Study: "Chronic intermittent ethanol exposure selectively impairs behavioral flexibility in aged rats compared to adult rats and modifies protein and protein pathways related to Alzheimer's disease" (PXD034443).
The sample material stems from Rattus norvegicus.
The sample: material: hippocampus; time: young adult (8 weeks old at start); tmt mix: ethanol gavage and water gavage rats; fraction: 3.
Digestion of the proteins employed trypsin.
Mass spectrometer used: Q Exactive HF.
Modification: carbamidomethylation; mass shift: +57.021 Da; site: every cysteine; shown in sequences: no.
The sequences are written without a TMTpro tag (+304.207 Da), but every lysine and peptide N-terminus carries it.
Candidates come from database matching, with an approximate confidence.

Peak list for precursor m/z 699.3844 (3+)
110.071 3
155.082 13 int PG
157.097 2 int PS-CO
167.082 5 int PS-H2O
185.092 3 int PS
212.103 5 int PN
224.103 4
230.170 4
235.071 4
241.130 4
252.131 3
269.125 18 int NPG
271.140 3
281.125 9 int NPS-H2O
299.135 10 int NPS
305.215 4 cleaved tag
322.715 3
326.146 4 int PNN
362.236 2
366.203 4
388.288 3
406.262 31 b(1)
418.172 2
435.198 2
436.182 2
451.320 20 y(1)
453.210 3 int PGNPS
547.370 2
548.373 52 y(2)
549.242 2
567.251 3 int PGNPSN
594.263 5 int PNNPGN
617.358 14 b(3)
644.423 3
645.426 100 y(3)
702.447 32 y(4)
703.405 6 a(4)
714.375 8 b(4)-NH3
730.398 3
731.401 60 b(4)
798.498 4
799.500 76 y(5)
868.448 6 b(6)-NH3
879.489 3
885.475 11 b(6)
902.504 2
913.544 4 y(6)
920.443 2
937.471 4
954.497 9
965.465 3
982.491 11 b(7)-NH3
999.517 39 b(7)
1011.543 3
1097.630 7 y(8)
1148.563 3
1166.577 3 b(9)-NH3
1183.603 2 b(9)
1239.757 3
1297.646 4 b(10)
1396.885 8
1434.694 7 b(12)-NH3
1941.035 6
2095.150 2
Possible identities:
- TPNNPGNPSNPGPPK (99%)
Intensity explained: 84%
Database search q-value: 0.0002
From protein: Voltage-dependent P/Q-type calcium channel subunit alpha-1A (Cacna1a, P54282)
Protein positions: 1077-1091
Organism: Rattus norvegicus
Order not fixed by the main ion series: P2-N3, P5-G6, P8-S9